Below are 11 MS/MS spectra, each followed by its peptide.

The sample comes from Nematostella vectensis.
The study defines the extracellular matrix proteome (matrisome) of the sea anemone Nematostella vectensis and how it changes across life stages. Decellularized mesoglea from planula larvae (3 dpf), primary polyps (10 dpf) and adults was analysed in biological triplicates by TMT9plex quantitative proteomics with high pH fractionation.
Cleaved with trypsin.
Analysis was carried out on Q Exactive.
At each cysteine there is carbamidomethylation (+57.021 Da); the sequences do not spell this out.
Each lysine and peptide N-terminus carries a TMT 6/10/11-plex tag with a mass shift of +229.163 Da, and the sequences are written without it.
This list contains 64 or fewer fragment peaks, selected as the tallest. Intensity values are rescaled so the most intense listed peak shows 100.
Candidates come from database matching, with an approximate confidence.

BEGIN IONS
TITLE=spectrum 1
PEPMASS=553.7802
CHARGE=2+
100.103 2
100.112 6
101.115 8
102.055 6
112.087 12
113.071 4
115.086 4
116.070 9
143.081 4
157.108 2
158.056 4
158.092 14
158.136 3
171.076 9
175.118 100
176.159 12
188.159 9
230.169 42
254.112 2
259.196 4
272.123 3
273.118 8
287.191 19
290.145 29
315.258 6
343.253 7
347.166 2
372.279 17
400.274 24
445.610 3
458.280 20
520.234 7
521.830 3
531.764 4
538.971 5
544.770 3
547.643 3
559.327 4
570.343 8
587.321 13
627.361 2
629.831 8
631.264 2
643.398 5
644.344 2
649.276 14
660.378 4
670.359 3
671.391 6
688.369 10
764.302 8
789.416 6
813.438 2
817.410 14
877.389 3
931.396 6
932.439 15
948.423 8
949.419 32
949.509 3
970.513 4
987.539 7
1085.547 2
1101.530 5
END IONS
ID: IDETEDR (very high)
Fragment annotation:
y1+ 175.12
cleaved tag 230.17
y2+ 290.15
b2+ 458.28
b6+ 932.44
y5+ 649.28
b5+ 817.41
y1-NH3+ 158.09
b3+ 587.32
imm. R-NH3 112.09
b4+ 688.37
y2-NH3+ 273.12
y6+ 764.30
y4+ 520.23
b1+ 343.25
a1+ 315.26
a5+ 789.42
imm. E 102.06
a3+ 559.33
a4+ 660.38
b4-H2O+ 670.36
prec-H2O++ 544.77
y1-H2O+ 157.11
y5-H2O+ 631.26

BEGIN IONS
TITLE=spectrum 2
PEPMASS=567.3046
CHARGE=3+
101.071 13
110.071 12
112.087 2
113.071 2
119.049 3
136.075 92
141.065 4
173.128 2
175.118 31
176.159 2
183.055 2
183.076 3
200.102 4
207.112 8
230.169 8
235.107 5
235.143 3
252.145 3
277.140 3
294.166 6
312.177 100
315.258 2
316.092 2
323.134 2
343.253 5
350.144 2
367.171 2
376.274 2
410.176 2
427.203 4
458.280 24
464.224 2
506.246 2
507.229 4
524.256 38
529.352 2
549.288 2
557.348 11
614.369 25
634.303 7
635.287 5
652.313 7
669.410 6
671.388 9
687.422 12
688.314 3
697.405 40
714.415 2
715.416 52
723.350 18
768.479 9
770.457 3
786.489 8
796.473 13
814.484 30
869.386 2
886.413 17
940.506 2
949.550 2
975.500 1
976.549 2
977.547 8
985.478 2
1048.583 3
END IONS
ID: LDVGTVYAQPDHR (very high)
Fragment annotation:
y2+ 312.18
imm. Y 136.08
b5+ 715.42
b5-H2O+ 697.41
y4+ 524.26
y1+ 175.12
b6+ 814.48
b4+ 614.37
b2+ 458.28
y6+ 723.35
y7+ 886.41
imm. Q 101.07
b6-H2O+ 796.47
imm. H 110.07
a5+ 687.42
b3+ 557.35
cleaved tag 230.17
int YA-CO 207.11
b7+ 977.55
a6+ 786.49
y5-H2O+ 634.30
y5+ 652.31
y2-H2O+ 294.17
int YA 235.11
y5-NH3+ 635.29
b1+ 343.25
y4-NH3+ 507.23
int AQ 200.10
y3+ 427.20
b8+ 1048.58
y7-NH3+ 869.39
y8+ 985.48
a1+ 315.26
imm. R-NH3 112.09
a3+ 529.35
int PDH 350.14
a7+ 949.55
y4-H2O+ 506.25
y3-NH3+ 410.18

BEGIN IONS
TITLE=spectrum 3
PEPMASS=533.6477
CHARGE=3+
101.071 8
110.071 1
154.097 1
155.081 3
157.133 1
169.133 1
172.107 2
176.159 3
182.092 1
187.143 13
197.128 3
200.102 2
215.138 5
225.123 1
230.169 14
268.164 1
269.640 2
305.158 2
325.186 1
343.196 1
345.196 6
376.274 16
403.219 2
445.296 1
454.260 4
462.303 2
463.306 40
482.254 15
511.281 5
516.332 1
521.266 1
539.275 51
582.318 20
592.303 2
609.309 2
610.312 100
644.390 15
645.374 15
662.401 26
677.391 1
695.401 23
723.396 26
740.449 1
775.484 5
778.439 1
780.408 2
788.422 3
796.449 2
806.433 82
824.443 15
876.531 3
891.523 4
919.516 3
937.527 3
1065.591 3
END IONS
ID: DHGAITIQASK (very high)
Fragment annotation:
b4+ 610.31
b6-H2O+ 806.43
b3+ 539.28
y2+ 463.31
y4+ 662.40
b5+ 723.40
a5+ 695.40
a4+ 582.32
y1+ 376.27
b2+ 482.25
y4-H2O+ 644.39
b6+ 824.44
y4-NH3+ 645.37
cleaved tag 230.17
int IT-CO 187.14
imm. Q 101.07
b1+ 345.20
y5+ 775.48
int IT 215.14
a3+ 511.28
a2+ 454.26
b8+ 1065.59
int IT-H2O 197.13
b7-H2O+ 919.52
b7+ 937.53
y6+ 876.53
a6+ 796.45
b4-H2O+ 592.30
int QA 200.10
int QA-CO 172.11
y3-H2O+ 516.33
int TIQ-H2O 325.19
int TIQ 343.20
b3-H2O+ 521.27
imm. H 110.07
y2-H2O+ 445.30

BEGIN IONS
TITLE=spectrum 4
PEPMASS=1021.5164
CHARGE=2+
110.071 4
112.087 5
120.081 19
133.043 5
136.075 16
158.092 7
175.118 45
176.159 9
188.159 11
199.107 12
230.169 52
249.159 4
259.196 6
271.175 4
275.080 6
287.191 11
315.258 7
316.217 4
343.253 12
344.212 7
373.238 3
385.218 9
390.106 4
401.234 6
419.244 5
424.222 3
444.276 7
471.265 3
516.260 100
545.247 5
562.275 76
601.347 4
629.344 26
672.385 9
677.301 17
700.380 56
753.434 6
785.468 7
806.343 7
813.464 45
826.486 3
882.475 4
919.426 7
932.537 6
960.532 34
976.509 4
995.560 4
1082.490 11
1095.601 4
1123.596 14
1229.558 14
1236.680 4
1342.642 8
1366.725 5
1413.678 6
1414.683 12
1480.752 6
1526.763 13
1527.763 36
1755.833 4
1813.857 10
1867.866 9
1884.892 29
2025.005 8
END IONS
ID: GGGDLALFYIEDCNLR (very high)
Fragment annotation:
b4+ 516.26
y4+ 562.28
b6+ 700.38
cleaved tag 230.17
y1+ 175.12
b7+ 813.46
b8+ 960.53
b5+ 629.34
imm. F 120.08
y5+ 677.30
imm. Y 136.08
b9+ 1123.60
y9+ 1229.56
y12+ 1526.76
y8+ 1082.49
b1+ 287.19
y3-NH3+ 385.22
a6+ 672.39
y10+ 1342.64
y7+ 919.43
b2+ 344.21
a7+ 785.47
y1-NH3+ 158.09
y6+ 806.34
a1+ 259.20
int CN 275.08
b3+ 401.23
b12+ 1480.75
y11+ 1413.68
a8+ 932.54
imm. C(cam) 133.04
imm. R-NH3 112.09
y4-NH3+ 545.25
y2-NH3+ 271.18
b10+ 1236.68
y15+ 1755.83
a5+ 601.35
a9+ 1095.60
a2+ 316.22
int DCN 390.11
int LFY 424.22
a3+ 373.24

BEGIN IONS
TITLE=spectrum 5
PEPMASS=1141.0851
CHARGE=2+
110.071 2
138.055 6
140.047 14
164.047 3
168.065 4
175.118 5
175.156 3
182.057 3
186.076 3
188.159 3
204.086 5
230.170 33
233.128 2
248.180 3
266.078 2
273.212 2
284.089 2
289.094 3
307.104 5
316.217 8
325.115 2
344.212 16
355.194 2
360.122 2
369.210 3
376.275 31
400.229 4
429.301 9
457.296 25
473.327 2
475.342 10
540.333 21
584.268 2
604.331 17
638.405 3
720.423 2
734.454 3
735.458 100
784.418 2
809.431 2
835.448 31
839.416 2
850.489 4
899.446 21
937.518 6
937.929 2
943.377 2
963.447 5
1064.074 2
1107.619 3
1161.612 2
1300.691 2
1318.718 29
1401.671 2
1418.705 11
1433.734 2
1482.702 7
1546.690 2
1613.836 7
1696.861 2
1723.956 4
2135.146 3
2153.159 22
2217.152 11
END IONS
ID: NLM[+15.9949]PM[+15.9949]DPNGLSDPYVK (very high)
Fragment annotation:
y4+ 735.46
cleaved tag 230.17
y1+ 376.28
y10+ 1318.72
b2+ 457.30
b3-CH4SO+ 540.33
b6-CH4SO+ 899.45
b3+ 604.33
b1+ 344.21
y2+ 475.34
a2+ 429.30
a1+ 316.22
y13-CH4SO+ 1613.84
b12-CH4SO+ 1482.70
y6+ 937.52
b6+ 963.45
y5+ 850.49
y3+ 638.41
y8+ 1107.62
int PNGLSD 584.27
y13++ 839.42
int PM[+15.9949]D 360.12
y11+ 1433.73
b5-CH4SO+ 784.42
b12+ 1546.69

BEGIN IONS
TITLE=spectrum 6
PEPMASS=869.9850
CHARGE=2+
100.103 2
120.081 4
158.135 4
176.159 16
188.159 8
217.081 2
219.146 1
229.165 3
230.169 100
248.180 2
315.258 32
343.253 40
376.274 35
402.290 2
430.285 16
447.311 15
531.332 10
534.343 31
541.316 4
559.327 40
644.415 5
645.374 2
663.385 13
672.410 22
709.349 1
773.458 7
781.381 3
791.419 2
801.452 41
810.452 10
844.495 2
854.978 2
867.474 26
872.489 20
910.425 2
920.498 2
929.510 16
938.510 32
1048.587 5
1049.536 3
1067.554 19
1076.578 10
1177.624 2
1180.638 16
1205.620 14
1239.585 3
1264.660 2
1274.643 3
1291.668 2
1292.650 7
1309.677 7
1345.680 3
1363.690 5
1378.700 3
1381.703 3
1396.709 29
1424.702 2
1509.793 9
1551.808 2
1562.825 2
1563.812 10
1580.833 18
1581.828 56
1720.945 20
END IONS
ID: ISELEAGFESAK (very high)
Fragment annotation:
cleaved tag 230.17
b5+ 801.45
b3+ 559.33
b1+ 343.25
y1+ 376.27
y7+ 938.51
a1+ 315.26
y3+ 534.34
y11+ 1396.71
y6+ 867.47
b4+ 672.41
b6+ 872.49
y8+ 1067.55
b7+ 929.51
b2+ 430.29
y9+ 1180.64
y2+ 447.31
b9+ 1205.62
y4+ 663.39
a3+ 531.33
b8+ 1076.58
y5+ 810.45
a5+ 773.46
b10+ 1292.65
y10+ 1309.68
a8+ 1048.59
b11+ 1363.69
a4+ 644.42
imm. F 120.08
b3-H2O+ 541.32
y8-H2O+ 1049.54
b11-H2O+ 1345.68
b10-H2O+ 1274.64
y11-H2O+ 1378.70
a6+ 844.50
y4-H2O+ 645.37
a2+ 402.29
a9+ 1177.62
int SE 217.08
y10-H2O+ 1291.67
y7-H2O+ 920.50
a10+ 1264.66

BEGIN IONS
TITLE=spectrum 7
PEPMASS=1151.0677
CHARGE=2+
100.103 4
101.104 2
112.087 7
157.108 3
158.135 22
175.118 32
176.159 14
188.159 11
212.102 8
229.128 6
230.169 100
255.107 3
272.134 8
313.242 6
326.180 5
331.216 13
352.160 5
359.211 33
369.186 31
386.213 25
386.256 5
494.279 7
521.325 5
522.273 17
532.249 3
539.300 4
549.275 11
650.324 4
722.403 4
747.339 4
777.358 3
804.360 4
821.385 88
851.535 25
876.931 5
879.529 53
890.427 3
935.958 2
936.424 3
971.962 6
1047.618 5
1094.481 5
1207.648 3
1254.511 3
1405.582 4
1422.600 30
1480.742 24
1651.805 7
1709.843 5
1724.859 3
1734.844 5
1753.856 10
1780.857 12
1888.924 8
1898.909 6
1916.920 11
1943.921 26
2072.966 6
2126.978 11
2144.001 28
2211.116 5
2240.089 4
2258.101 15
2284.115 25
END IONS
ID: EYKPACGTDGNTYPNR (very high)
Fragment annotation:
cleaved tag 230.17
y7+ 821.39
b3+ 879.53
b1+ 359.21
y1+ 175.12
y3-NH3+ 369.19
y13+ 1422.60
y3+ 386.21
a3+ 851.54
b9+ 1480.74
b2+ 522.27
a1+ 331.22
y4+ 549.28
int PN 212.10
y2-NH3+ 272.13
b11+ 1651.81
a2+ 494.28
imm. R-NH3 112.09
y15++ 971.96
y10+ 1094.48
b12++ 876.93
int YK 521.33
b5+ 1047.62
b12-H2O+ 1734.84
y7-NH3+ 804.36
y5+ 650.32
y13-NH3+ 1405.58
y6-NH3+ 747.34
y4-NH3+ 532.25
y11+ 1254.51
y14++ 890.43
b6+ 1207.65
y1-H2O+ 157.11

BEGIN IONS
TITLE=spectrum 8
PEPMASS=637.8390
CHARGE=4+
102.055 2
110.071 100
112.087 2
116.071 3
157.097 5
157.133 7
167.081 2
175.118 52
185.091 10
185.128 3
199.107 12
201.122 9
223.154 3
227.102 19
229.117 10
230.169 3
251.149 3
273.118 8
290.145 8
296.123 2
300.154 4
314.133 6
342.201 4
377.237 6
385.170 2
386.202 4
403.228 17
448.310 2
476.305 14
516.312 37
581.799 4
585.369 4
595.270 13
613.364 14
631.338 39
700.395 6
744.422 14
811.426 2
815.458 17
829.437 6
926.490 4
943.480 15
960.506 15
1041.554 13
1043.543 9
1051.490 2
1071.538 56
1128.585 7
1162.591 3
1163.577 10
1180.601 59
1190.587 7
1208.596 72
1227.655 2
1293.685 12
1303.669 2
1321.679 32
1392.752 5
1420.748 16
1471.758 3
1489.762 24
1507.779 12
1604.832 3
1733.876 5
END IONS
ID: FVHSENQHLVSPEALDLLDR (very high)
Fragment annotation:
imm. H 110.07
b8+ 1208.60
a8+ 1180.60
b7+ 1071.54
y1+ 175.12
y5+ 631.34
y4+ 516.31
b9+ 1321.68
b11-H2O+ 1489.76
int PE 227.10
y7+ 815.46
y3+ 403.23
b10+ 1420.75
b6+ 943.48
y6+ 744.42
b2+ 476.31
b3+ 613.36
y9+ 1041.55
a9+ 1293.69
int PE-CO 199.11
b11+ 1507.78
int LD 229.12
int SP 185.09
a7+ 1043.54
int LD-CO 201.12
y2-NH3+ 273.12
y2+ 290.15
int AL-CO 157.13
y10+ 1128.59
b8-H2O+ 1190.59
b5+ 829.44
b1+ 377.24
b4+ 700.40
int SPE 314.13
int SP-CO 157.10
b13+ 1733.88
a10+ 1392.75
y3-NH3+ 386.20
y8-H2O+ 926.49
int LDL 342.20
int ALD 300.15
a3+ 585.37
int AL 185.13
int HL 251.15
b12+ 1604.83
cleaved tag 230.17
int HL-CO 223.15
imm. R-NH3 112.09
int SPEA 385.17
imm. E 102.06
b5-H2O+ 811.43
y11+ 1227.66
int SP-H2O 167.08
int SPE-H2O 296.12
b9-H2O+ 1303.67
a2+ 448.31

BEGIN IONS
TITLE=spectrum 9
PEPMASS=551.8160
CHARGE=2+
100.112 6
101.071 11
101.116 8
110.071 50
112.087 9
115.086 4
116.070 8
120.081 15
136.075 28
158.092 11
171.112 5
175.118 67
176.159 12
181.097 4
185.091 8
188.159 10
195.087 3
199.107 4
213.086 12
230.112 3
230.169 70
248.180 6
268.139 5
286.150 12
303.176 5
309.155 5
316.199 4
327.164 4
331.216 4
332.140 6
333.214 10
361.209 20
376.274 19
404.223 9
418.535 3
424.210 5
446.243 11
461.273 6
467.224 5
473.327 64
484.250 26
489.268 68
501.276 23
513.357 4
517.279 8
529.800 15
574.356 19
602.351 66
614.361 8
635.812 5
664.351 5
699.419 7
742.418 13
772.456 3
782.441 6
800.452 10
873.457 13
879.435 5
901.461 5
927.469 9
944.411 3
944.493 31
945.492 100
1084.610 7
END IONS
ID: MQIPTQR (very high)
Fragment annotation:
cleaved tag 230.17
b2+ 489.27
y1+ 175.12
b3+ 602.35
y4-NH3+ 484.25
y4+ 501.28
b1+ 361.21
a3+ 574.36
y6+ 742.42
y2-NH3+ 286.15
imm. Q 101.07
y1-NH3+ 158.09
b5+ 800.45
a1+ 333.21
y3+ 404.22
imm. R-NH3 112.09
y5+ 614.36
a2+ 461.27
b5-H2O+ 782.44
y2+ 303.18
int PTQ-H2O 309.16
int PTQ 327.16
a5+ 772.46

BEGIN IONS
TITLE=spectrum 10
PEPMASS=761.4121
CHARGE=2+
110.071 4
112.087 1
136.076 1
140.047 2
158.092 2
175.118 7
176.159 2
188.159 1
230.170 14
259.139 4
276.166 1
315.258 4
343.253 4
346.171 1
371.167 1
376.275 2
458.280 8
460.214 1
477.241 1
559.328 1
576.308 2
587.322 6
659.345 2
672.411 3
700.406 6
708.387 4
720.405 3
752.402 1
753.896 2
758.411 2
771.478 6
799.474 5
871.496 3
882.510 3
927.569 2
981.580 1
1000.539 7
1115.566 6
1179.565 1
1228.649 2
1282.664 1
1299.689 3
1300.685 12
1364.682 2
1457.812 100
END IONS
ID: IDEIVM[+15.9949]VGGSTR (very high)
Fragment annotation:
cleaved tag 230.17
b2+ 458.28
y1+ 175.12
y10-CH4SO+ 1000.54
a5+ 771.48
b3+ 587.32
y11-CH4SO+ 1115.57
b4+ 700.41
b5+ 799.47
b1+ 343.25
a1+ 315.26
y2-NH3+ 259.14
b6-CH4SO+ 882.51
y9-CH4SO+ 871.50
a4+ 672.41
y8-CH4SO+ 758.41
b10-H2O+ 1228.65
y7-CH4SO+ 659.35
y1-NH3+ 158.09
y6+ 576.31
a3+ 559.33
y5+ 477.24
b7-CH4SO+ 981.58
imm. R-NH3 112.09
y11+ 1179.57
y3-NH3+ 346.17
y5-NH3+ 460.21
prec-H2O++ 752.40
y2+ 276.17

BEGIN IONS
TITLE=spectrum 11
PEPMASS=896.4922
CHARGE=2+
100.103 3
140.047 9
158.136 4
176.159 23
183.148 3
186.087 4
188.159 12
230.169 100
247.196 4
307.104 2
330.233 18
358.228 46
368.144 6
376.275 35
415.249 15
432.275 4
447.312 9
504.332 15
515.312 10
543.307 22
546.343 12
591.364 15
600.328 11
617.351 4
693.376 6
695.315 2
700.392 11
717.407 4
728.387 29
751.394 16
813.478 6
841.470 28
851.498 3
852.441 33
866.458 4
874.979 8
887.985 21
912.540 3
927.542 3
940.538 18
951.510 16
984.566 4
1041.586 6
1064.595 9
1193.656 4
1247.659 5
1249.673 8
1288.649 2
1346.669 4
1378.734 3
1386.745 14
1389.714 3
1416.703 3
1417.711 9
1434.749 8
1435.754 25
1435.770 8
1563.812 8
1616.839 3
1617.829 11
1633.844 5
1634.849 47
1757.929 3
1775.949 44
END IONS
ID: QGQGQLVTCSGAK (very high)
Fragment annotation:
cleaved tag 230.17
b1+ 358.23
y1+ 376.28
y6+ 852.44
b5+ 728.39
b6+ 841.47
b3+ 543.31
prec-NH3++ 887.99
a1+ 330.23
b7+ 940.54
y7+ 951.51
y5+ 751.39
b2+ 415.25
y3+ 504.33
y4+ 591.36
a5+ 700.39
b4+ 600.33
a3+ 515.31
y8+ 1064.60
y2+ 447.31
y12+ 1434.75
y10+ 1249.67
b8+ 1041.59
a6+ 813.48
int GQ 186.09
a7+ 912.54
b12+ 1416.70
b10+ 1288.65